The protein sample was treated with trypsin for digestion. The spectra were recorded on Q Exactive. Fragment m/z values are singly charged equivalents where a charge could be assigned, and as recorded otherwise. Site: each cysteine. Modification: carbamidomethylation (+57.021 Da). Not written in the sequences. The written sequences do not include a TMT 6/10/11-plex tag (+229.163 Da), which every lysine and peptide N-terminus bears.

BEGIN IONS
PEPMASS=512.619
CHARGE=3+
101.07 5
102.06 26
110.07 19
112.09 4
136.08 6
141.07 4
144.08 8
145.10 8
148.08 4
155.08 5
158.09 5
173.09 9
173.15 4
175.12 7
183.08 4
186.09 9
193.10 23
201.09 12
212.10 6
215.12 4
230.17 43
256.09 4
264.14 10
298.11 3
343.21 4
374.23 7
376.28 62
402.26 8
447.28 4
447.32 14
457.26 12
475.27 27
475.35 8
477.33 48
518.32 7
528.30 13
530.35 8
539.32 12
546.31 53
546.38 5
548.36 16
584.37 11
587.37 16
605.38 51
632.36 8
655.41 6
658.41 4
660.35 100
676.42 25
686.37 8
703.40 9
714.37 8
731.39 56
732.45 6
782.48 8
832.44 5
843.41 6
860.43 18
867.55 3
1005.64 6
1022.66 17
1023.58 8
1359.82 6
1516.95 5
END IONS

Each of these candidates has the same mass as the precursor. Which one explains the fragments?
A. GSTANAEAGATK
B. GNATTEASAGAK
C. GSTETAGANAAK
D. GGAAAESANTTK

Result: A, GSTANAEAGATK.

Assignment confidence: high
Marked peaks:
mz,ion
102.06,E immonium
145.10,internal TA-CO
155.08,internal TA-H2O
158.09,internal AN-CO
173.09,internal TA
183.08,internal AE-H2O
186.09,internal AN
201.09,internal AE
230.17,intact tag
374.23,b2
376.28,y1
447.28,a3
457.26,b3-H2O
475.27,b3
477.33,y2
518.32,a4
528.30,b4-H2O
530.35,y3-H2O
546.31,b4
548.36,y3
587.37,y4-H2O
605.38,y4
632.36,a5
658.41,y5-H2O
660.35,b5
676.42,y5
703.40,a6
714.37,b6-NH3
731.39,b6
832.44,a7
843.41,b7-NH3
860.43,b7